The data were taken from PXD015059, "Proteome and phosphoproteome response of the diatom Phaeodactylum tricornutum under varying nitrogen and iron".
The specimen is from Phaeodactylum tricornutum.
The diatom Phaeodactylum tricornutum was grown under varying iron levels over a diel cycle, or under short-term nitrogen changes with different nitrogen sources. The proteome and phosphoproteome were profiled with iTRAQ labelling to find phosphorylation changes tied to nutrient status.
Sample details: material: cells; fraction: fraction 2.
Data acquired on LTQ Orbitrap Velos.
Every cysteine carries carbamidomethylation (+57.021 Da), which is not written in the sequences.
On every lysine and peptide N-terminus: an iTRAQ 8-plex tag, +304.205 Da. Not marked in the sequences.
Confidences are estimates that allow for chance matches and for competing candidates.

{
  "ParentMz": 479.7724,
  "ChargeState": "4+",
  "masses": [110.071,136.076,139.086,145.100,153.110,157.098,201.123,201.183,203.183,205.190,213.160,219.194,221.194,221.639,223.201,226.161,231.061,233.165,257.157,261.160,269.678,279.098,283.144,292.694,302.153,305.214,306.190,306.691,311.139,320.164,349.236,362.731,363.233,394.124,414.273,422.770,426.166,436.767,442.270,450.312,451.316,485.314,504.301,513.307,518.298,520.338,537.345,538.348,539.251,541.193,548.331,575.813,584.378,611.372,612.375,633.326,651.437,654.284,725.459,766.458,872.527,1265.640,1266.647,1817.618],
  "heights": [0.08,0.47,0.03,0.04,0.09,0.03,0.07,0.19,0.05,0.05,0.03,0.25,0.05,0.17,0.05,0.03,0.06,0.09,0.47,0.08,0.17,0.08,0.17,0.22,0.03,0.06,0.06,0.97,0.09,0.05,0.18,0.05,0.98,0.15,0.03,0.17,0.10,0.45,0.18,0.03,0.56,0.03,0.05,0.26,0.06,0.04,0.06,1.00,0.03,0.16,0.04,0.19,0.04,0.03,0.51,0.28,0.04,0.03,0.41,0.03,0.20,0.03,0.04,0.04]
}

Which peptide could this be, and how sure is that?
HAVIFYDDLSK
Probability: 99%

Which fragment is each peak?
y2 538.348; b4^2 363.233; b3^2 306.691; y1 451.316; b3 612.375; b2^2 257.157; Y immonium 136.076; b5^2 436.767; b4 725.459; b8^2 633.326; b2 513.307; b5 872.527; b7^2 575.813; b1 442.270; y2^2 269.678; internal-FY-CO 283.144; b1^2 221.639; internal-FYDD 541.193; internal-YDD 394.124; internal-FYD 426.166; internal-FY 311.139; internal-IF-CO 233.165; internal-IF 261.160; H immonium 110.071; internal-YD 279.098; internal-LS 201.123; cleaved tag 305.214; b6^2 518.298; internal-DD 231.061; a3 584.378; b8 iso1 1266.647; y2-H2O 520.338; y3 651.437; internal-IFYD 539.251; b8 1265.640; internal-VI 213.160; a2 485.314; y1^2 226.161; a1 414.273; y4 766.458